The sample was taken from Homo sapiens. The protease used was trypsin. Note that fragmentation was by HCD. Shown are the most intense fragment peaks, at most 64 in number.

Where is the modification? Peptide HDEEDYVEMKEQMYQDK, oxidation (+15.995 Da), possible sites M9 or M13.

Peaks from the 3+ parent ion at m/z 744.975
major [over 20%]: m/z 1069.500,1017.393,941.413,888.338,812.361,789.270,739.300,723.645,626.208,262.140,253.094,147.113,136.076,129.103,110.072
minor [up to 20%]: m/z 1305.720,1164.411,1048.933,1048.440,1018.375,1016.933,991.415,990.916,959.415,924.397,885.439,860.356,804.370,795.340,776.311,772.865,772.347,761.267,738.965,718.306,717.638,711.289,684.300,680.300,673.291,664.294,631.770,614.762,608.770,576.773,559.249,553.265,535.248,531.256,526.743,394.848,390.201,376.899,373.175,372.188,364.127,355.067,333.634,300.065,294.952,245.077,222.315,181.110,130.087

The peptide is HDEEDYVEM(+15.99)KEQMYQDK; the site is M9. With the modification on M9 there is a fit to y6+ at 812.361, y7+ at 941.413 and y8+ at 1069.500; with it on M13 there is not.

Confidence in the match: near certain
Fragment matches: 147.113 y1+, 262.140 y2+, 390.201 y3+, 553.265 y4+, 684.300 y5+, 812.361 y6+, 941.413 y7+, 1069.500 y8+, 535.248 y8++, 608.770 y9++, 673.291 y10++, 804.370 y12++, 990.916 y15++, 1048.440 y16++, 253.094 b2+, 626.208 b5+, 789.270 b6+, 888.338 b7+, 1017.393 b8+, 1164.411 b9+, 711.289 b11++, 129.103 y1-H2O+, 130.087 y1-NH3+, 372.188 y3-H2O+, 373.175 y3-NH3+, 795.340 y6-NH3+, 526.743 y8-NH3++, 576.773 y9-CH4SO++, 664.294 y10-H2O++, 364.127 b3-H2O+, 723.645 precursor-CH4SO+++, 738.965 precursor-H2O+++, 739.300 precursor-NH3+++, 245.077 int(DE), 110.072 Imm-H, 136.076 Imm-Y, 991.415 y15++ isotope, 1048.933 y16++ isotope